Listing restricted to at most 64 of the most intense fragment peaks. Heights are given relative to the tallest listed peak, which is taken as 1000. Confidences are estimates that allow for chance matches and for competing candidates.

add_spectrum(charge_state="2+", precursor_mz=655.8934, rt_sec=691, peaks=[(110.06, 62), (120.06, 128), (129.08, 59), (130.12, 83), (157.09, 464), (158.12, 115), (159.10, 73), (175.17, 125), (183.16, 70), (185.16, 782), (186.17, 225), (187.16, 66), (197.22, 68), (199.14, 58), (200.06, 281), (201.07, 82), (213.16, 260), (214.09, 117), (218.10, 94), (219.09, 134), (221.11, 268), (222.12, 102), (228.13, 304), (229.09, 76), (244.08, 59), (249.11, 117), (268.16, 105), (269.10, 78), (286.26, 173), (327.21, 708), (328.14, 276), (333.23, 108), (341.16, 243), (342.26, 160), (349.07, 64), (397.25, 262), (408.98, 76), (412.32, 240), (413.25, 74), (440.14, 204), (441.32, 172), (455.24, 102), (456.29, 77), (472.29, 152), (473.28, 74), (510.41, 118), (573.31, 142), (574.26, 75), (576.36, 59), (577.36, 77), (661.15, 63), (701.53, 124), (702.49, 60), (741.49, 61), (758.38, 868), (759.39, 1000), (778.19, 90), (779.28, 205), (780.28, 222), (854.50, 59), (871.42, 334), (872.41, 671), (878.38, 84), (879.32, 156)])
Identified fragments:
175.17 → y1 +R
472.29 → y4 +PIS
573.31 → y5 +T
758.38 → y7 +GQ
871.42 → y8 +I
213.16 → b2 +VI
327.21 → b3 +N
440.14 → b4 +L
157.09 → y1-H2O
244.08 → y2-H2O
455.24 → y4-NH3
854.50 → y8-NH3
185.16 → a2
412.32 → a4
Candidate: VINLIGQTPISR
Assignment confidence: 0.99
Modifications: none
Backbone bonds with an ion: 7 of 11
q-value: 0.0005
Order not shown by the fragments: V1-I2, G6-Q7, P9-S11

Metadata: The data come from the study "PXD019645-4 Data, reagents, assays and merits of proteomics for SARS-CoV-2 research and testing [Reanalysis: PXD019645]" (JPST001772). Spectral libraries for DIA and PRM assays of viral proteins were also generated. Protein cleavage by trypsin. Data were collected on Orbitrap Fusion Lumos. Fragment m/z values are accurate only to about 0.5.